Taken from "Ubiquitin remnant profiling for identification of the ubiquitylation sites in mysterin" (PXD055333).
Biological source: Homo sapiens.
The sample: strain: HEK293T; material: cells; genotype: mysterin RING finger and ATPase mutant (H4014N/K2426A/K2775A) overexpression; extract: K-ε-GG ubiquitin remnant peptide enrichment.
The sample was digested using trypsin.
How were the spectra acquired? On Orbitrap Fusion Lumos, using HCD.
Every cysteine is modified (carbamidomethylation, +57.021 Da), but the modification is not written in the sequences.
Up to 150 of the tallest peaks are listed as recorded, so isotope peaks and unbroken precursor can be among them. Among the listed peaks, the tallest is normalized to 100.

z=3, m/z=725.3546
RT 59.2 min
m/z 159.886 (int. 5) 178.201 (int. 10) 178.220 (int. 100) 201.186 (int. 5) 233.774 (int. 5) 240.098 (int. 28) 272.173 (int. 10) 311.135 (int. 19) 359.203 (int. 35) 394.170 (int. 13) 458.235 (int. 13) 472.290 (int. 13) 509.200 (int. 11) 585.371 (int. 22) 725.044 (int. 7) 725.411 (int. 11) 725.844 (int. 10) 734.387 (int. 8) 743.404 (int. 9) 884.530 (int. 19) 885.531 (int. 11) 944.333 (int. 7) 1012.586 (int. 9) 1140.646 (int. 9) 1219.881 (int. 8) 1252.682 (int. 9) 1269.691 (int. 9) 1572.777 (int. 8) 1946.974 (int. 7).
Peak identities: 240.098 = b2, 272.173 = y2, 311.135 = b3, 359.203 = y3, 394.170 = b4-18, 472.290 = y4, 509.200 = b5-18, 585.371 = y5, 734.387 = y12-17^2, 884.530 = y7, 885.531 = y7 iso1, 1012.586 = y8, 1140.646 = y9, 1269.691 = y10
Candidate sequences:
* [Gln->pyro-Glu]-QQATDYSQEQQGK[GG]LLSPR [very high]
Modified residues: cyclisation to pyroglutamate on the N-terminus and a diglycine remnant of ubiquitin on K13
Calculated monoisotopic mass: 2173.0400 Da
Error: +0.9 ppm
Explained intensity: 50%
Bonds covered: 10 of 17
Protein: Zinc finger protein 40 (HIVEP1, P15822)
Residues: 649-666
Residues whose order the peaks leave open: Q1-Q2, T4-Q8, G12-K13, P17-R18